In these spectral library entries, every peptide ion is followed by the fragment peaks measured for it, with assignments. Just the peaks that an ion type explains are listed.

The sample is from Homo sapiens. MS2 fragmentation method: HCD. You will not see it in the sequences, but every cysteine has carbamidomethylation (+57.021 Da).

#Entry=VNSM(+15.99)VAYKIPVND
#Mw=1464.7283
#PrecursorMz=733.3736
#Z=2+
m/z & intensidade & atribuição \\
134.0448 & 4 & y1 \\
136.0756 & 14 & Y immonium \\
169.1333 & 25 & PV-CO internal \\
186.1233 & 5 & a2 \\
197.0920 & 7 & b2-NH3 \\
197.1284 & 23 & PV internal \\
202.0822 & 5 & NS internal \\
214.1187 & 28 & b2 \\
217.0646 & 5 & SM(+15.99)-H2O internal \\
230.0774 & 5 & y2-H2O \\
231.0610 & 27 & y2-NH3 \\
235.0747 & 25 & SM(+15.99) internal \\
248.0876 & 62 & y2 \\
283.1398 & 9 & b3-H2O \\
292.1643 & 7 & YK internal \\
301.1507 & 15 & b3 \\
311.1715 & 15 & PVN internal \\
334.1424 & 14 & SM(+15.99)V internal \\
349.1168 & 8 & NSM(+15.99) internal \\
363.2030 & 6 & AYK internal \\
405.1797 & 7 & SM(+15.99)VA internal \\
426.1978 & 5 & y4-H2O \\
427.1817 & 17 & y4-NH3 \\
430.1751 & 10 & b4-H2O \\
431.1580 & 9 & b4-NH3 \\
444.2088 & 100 & y4 \\
448.1858 & 13 & b4 \\
462.2746 & 6 & VAYK internal \\
476.2874 & 18 & AYKI internal \\
547.2551 & 6 & b5 \\
618.2922 & 6 & b6 \\
685.3890 & 13 & y6 \\
781.3570 & 5 & b7 \\
848.4493 & 13 & y7 \\
919.4891 & 20 & y8 \\
958.5339 & 8 & b9-CH4SO \\
1018.5600 & 7 & y9 \\
1022.5346 & 16 & b9 \\
Certainty: very strong, 99%

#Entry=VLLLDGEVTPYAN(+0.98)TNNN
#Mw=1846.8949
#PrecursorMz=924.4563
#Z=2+
m/z & intensidade & atribuição \\
133.0607 & 12 & y1 \\
136.0757 & 9 & Y immonium \\
185.1648 & 36 & a2 \\
199.1803 & 11 & LL-CO internal \\
201.1233 & 9 & VT internal \\
213.1597 & 100 & b2 \\
216.0978 & 16 & TN internal \\
227.1753 & 19 & LL internal \\
229.0933 & 13 & y2-H2O \\
230.0770 & 20 & y2-NH3 \\
233.1283 & 16 & PY-CO internal \\
247.1036 & 22 & y2 \\
261.1234 & 13 & PY internal \\
286.1398 & 11 & LDG internal \\
302.0982 & 11 & DGE internal \\
326.2436 & 63 & b3 \\
332.1600 & 19 & PYA internal \\
342.2021 & 23 & LLD internal \\
344.1199 & 17 & y3-NH3 \\
361.1462 & 11 & y3 \\
387.1882 & 8 & GEVT internal \\
399.2237 & 9 & LLDG internal \\
401.1665 & 14 & DGEV internal \\
415.1819 & 12 & LDGE internal \\
445.1678 & 15 & y4-NH3 \\
447.1874 & 12 & PYAN(+0.98) internal \\
455.2864 & 9 & LLLD internal \\
548.2352 & 10 & PYAN(+0.98)T internal \\
554.3548 & 11 & b5 \\
559.2113 & 11 & y5-H2O \\
560.1945 & 18 & y5-NH3 \\
577.2209 & 16 & y5 \\
631.2312 & 13 & y6-NH3 \\
648.2589 & 19 & y6 \\
662.2796 & 9 & PYAN(+0.98)TN internal \\
712.4246 & 9 & a7 \\
722.4084 & 9 & b7-H2O \\
740.4186 & 20 & b7 \\
839.4862 & 8 & b8 \\
890.3643 & 13 & y8-H2O \\
891.3462 & 26 & y8-NH3 \\
908.3741 & 46 & y8 \\
940.5351 & 10 & b9 \\
992.3981 & 8 & y9-NH3 \\
Certainty: strong, 95%

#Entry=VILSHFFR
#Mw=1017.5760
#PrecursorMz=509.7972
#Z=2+
m/z & intensidade & atribuição \\
110.0719 & 5 & H immonium \\
173.1289 & 1 & LS-CO internal \\
175.1194 & 8 & y1 \\
185.1653 & 62 & a2 \\
197.1037 & 1 & SH-CO internal \\
199.1810 & 5 & IL-CO internal \\
201.1240 & 2 & LS internal \\
213.1602 & 30 & b2 \\
225.0987 & 6 & SH internal \\
227.1760 & 2 & IL internal \\
257.1403 & 1 & HF-CO internal \\
285.1352 & 3 & HF internal \\
295.1449 & 1 & y4-NH3^2+ \\
303.6617 & 18 & y4^2+ \\
305.1615 & 1 & y2-NH3 \\
320.1725 & 3 & LSH-H2O internal \\
322.1880 & 6 & y2 \\
326.2444 & 2 & b3 \\
338.1812 & 6 & LSH internal \\
347.1777 & 15 & y5^2+ \\
372.1672 & 4 & SHF internal \\
394.7143 & 2 & y6-H2O^2+ \\
403.7199 & 16 & y6^2+ \\
451.2597 & 2 & y7-H2O^2+ \\
452.2286 & 2 & y3-NH3 \\
460.2615 & 8 & y7^2+ \\
469.2568 & 18 & y3 \\
485.2517 & 3 & LSHF internal \\
589.2894 & 2 & y4-NH3 \\
606.3162 & 20 & y4 \\
675.3382 & 3 & y5-H2O \\
676.3248 & 3 & y5-NH3 \\
693.3483 & 59 & y5 \\
788.4217 & 5 & y6-H2O \\
789.4118 & 6 & y6-NH3 \\
806.4323 & 100 & y6 \\
919.5165 & 8 & y7 \\
Certainty: very strong, 99%

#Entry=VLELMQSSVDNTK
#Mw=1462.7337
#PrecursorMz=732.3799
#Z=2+
m/z & intensidade & atribuição \\
101.0715 & 7 & Q immonium \\
129.1026 & 38 & y1-H2O \\
130.0867 & 19 & y1-NH3 \\
147.1131 & 32 & y1 \\
185.1655 & 100 & a2 \\
213.1604 & 100 & b2 \\
215.1396 & 17 & LE-CO internal \\
243.1347 & 40 & LE internal \\
248.1620 & 23 & y2 \\
260.1071 & 13 & MQ internal \\
342.2036 & 85 & b3 \\
356.2177 & 12 & LEL internal \\
362.2038 & 20 & y3 \\
427.2928 & 6 & a4 \\
455.2865 & 15 & b4 \\
477.2315 & 21 & y4 \\
505.2357 & 11 & y9^2+ \\
576.2952 & 15 & y5 \\
663.3367 & 27 & y6 \\
750.3645 & 75 & y7 \\
860.4120 & 15 & y8-H2O \\
861.3964 & 50 & y8-NH3 \\
878.4248 & 46 & y8 \\
1009.4642 & 75 & y9 \\
1122.5482 & 43 & y10 \\
1251.5907 & 41 & y11 \\
Certainty: very strong, 99%

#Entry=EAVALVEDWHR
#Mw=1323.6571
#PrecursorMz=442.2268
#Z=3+
m/z & intensidade & atribuição \\
110.0717 & 8 & H immonium \\
143.1182 & 18 & AV-CO internal \\
157.1339 & 60 & AL-CO internal \\
158.0929 & 5 & y1-NH3 \\
159.0919 & 9 & W immonium \\
171.1131 & 17 & AV internal \\
173.0925 & 16 & a2 \\
175.1193 & 54 & y1 \\
183.0768 & 23 & b2-H2O \\
185.1290 & 39 & AL internal \\
185.1651 & 53 & LV-CO internal \\
201.0876 & 11 & b2 \\
201.1237 & 28 & VE-CO internal \\
213.1601 & 14 & LV internal \\
229.1186 & 15 & VE internal \\
241.1192 & 9 & y3-NH3^2+ \\
249.6327 & 7 & y3^2+ \\
282.1453 & 60 & b3-H2O \\
284.1974 & 9 & VAL internal \\
294.1678 & 3 & y2-H2O \\
295.1510 & 3 & y2-NH3 \\
300.1553 & 3 & b3 \\
307.1475 & 5 & y4^2+ \\
312.1783 & 27 & y2 \\
324.1465 & 6 & WH internal \\
344.1448 & 6 & VED internal \\
353.1824 & 20 & b4-H2O \\
362.6621 & 24 & y5-H2O^2+ \\
371.6678 & 9 & y5^2+ \\
421.2018 & 28 & y6^2+ \\
477.7442 & 9 & y7^2+ \\
481.2285 & 3 & y3-NH3 \\
498.2581 & 96 & y3 \\
513.2639 & 6 & y8^2+ \\
596.2602 & 4 & y4-NH3 \\
613.2850 & 70 & y4 \\
724.3178 & 14 & y5-H2O \\
742.3278 & 100 & y5 \\
841.3963 & 46 & y6 \\
954.4798 & 6 & y7 \\
Certainty: very strong, 99%

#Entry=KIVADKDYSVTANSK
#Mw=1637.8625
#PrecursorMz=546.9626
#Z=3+
m/z & intensidade & atribuição \\
101.1076 & 4 & a1 \\
129.1022 & 100 & y1-H2O \\
130.0863 & 5 & y1-NH3 \\
136.0757 & 17 & Y immonium \\
147.1127 & 10 & y1 \\
225.1587 & 4 & b2-NH3 \\
234.1440 & 10 & y2 \\
242.1859 & 6 & b2 \\
331.1602 & 3 & y3-NH3 \\
341.2545 & 4 & b3 \\
348.1873 & 7 & y3 \\
385.7242 & 4 & b7^2+ \\
419.2244 & 7 & y4 \\
430.1946 & 3 & ADKD internal \\
520.2729 & 19 & y5 \\
541.2914 & 5 & prec-NH3^3+ \\
556.7839 & 4 & y10^2+ \\
619.3399 & 8 & y6 \\
649.8152 & 9 & y12^2+ \\
690.3465 & 4 & y13-H2O^2+ \\
699.3490 & 20 & y13^2+ \\
706.3722 & 14 & y7 \\
755.8923 & 5 & y14^2+ \\
869.4365 & 9 & y8 \\
984.4630 & 9 & y9 \\
Certainty: very strong, 99%